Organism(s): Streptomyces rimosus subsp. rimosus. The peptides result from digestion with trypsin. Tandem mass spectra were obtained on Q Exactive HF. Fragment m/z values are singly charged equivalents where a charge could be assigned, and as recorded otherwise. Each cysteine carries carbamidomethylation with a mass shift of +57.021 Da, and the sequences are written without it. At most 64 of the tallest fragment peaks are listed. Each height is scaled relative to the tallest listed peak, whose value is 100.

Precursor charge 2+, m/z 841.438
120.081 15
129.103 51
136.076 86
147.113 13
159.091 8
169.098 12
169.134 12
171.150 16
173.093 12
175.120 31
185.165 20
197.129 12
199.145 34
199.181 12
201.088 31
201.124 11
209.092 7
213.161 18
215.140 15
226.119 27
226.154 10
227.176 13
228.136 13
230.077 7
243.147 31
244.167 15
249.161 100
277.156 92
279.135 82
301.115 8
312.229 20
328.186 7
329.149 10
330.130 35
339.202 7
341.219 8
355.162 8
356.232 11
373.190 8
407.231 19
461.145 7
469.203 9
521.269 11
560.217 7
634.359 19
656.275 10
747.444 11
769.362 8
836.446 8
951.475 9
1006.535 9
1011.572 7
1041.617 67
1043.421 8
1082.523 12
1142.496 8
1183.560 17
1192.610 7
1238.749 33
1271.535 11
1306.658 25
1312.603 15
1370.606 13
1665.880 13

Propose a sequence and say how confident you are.
YLVNDACVLLNKPY
Assignment confidence: 0.99
Not ruled out: none found

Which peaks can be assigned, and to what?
{"279.135": "y2", "407.231": "y3", "521.269": "y4", "634.359": "y5", "747.444": "y6", "1006.535": "y8", "1192.610": "y10", "1306.658": "y11", "277.156": "b2", "249.161": "a2", "301.115": "internal NDA", "329.149": "internal VND", "341.219": "internal LLN", "356.232": "internal LNK", "373.190": "internal CVL", "461.145": "internal NDAC", "136.076": "immonium Y"}

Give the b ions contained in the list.
b2.

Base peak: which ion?
The ion a2 accounts for m/z 249.161: the first 2 residues (YL), charge 1+, minus CO.

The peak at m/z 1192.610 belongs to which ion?
The ion observed at m/z 1192.610 is y10. It represents the last 10 residues (DACVLLNKPY), charge 1+.